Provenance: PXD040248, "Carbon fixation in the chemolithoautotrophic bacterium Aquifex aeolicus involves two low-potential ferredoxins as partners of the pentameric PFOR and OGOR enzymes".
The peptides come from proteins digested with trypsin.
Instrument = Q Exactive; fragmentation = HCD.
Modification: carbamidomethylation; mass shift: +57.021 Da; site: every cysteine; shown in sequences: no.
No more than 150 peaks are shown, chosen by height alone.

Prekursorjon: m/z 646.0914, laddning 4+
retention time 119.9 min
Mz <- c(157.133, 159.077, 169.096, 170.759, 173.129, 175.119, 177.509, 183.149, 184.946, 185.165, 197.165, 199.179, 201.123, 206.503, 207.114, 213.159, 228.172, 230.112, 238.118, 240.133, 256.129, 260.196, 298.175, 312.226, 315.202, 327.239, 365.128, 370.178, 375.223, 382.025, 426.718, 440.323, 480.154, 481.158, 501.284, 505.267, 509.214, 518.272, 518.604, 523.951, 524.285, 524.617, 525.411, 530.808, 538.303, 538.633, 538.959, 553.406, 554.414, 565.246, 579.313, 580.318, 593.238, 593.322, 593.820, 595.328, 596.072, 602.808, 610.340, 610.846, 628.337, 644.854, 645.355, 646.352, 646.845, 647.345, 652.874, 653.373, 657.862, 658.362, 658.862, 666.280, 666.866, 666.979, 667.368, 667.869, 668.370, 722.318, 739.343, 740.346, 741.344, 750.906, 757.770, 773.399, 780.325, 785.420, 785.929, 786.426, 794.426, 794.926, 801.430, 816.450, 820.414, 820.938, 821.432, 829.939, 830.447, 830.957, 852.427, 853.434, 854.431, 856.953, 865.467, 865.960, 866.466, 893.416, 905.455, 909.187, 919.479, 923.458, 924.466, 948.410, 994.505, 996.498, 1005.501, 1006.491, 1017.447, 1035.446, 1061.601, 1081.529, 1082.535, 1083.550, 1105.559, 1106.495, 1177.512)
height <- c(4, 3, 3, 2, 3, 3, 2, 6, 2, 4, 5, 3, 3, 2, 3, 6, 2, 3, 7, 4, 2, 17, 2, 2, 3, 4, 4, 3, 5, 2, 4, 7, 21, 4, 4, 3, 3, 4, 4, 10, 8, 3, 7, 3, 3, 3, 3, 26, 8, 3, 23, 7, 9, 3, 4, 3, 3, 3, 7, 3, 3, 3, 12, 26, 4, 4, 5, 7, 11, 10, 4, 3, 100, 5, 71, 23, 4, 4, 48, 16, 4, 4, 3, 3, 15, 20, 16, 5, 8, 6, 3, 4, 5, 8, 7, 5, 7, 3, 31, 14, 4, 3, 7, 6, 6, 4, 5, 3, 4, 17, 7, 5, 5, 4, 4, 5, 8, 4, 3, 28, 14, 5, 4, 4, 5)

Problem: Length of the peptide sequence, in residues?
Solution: The peptide is 25 residues long.

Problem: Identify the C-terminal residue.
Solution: Lysine, i.e. K.

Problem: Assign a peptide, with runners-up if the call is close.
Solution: KVVLIPDSAHGTNPASAAICGFDIK
Conf.: high, 99%

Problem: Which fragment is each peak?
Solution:
* 260.196 = y(2)
* 375.223 = y(3)
* 579.313 = y(5)
* 739.343 = y(6)
* 370.178 = y(6)^2+
* 852.427 = y(7)
* 426.718 = y(7)^2+
* 923.458 = y(8)
* 994.505 = y(9)
* 1081.529 = y(10)
* 228.172 = b(2)
* 327.239 = b(3)
* 440.323 = b(4)
* 553.406 = b(5)
* 530.808 = b(10)^2+
* 666.866 = b(13)^2+
* 750.906 = b(15)^2+
* 794.426 = b(16)^2+
* 829.939 = b(17)^2+
* 865.467 = b(18)^2+
* 505.267 = y(4)-NH3
* 722.318 = y(6)-NH3
* 905.455 = y(8)-H2O
* 657.862 = b(13)-H2O^2+
* 785.420 = b(16)-H2O^2+
* 820.938 = b(17)-H2O^2+
* 856.953 = b(18)-NH3^2+
* 525.411 = a(5)
* 159.077 = internal-SA
* 169.096 = internal-PA
* 185.165 = internal-VL-CO
* 213.159 = internal-VL
* 230.112 = internal-ASA
* 238.118 = internal-PAS-H2O
* 256.129 = internal-PAS
* 312.226 = internal-VVL
* 365.128 = internal-CGF
* 480.154 = internal-CGFD
* 481.158 = internal-CGFD isotope
* 554.414 = b(5) isotope
* 580.318 = y(5) isotope
* 658.362 = b(13)-H2O^2+ isotope
* 658.862 = b(13)-H2O^2+ 2nd isotope
* 667.368 = b(13)^2+ isotope
* 667.869 = b(13)^2+ 2nd isotope
* 668.370 = b(13)^2+ 3rd isotope
* 740.346 = y(6) isotope
* 741.344 = y(6) 2nd isotope
* 794.926 = b(16)^2+ isotope
* 830.447 = b(17)^2+ isotope
* 853.434 = y(7) isotope
* 854.431 = y(7) 2nd isotope
* 924.466 = y(8) isotope
* 1082.535 = y(10) isotope

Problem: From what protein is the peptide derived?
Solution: Probable glycine dehydrogenase (decarboxylating) subunit 2 (gcvPB, O67740), residues 158 to 182.

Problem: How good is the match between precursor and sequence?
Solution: Theoretical m/z 646.0915; mass error -0.2 ppm.

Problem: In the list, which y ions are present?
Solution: y2, y3, y5, y6, y7, y8, y9 and y10.